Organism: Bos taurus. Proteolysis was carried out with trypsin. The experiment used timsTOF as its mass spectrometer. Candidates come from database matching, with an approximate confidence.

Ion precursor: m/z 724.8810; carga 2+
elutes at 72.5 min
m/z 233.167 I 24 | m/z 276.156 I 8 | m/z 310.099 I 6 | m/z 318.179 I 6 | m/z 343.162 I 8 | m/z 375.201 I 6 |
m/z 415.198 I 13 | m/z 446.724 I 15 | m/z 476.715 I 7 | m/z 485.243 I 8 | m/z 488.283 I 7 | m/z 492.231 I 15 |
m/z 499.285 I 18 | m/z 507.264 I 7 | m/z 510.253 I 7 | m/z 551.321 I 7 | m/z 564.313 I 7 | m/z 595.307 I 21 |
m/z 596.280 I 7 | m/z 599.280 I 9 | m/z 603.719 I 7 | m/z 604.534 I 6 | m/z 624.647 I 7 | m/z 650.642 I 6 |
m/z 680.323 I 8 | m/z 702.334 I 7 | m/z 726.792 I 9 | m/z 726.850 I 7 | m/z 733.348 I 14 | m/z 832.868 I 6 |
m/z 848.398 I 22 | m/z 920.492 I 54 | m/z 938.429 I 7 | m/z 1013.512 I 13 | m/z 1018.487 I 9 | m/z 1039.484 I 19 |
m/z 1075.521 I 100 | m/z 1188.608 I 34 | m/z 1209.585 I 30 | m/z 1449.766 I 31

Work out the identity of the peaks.
233.17	a(2)
276.16	y(2)
318.18	int. FIG
375.20	int. FIGG
488.28	b(5)
492.23	y(4)
848.40	y(7)
1018.49	y(9)
1075.52	y(10)
1188.61	y(11)

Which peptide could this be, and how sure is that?
LFIGGLNLETDEK, 99%

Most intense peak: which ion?
The ion observed at m/z 1075.521 is y(10). It represents the last 10 residues (GGLNLETDEK), charge 1+.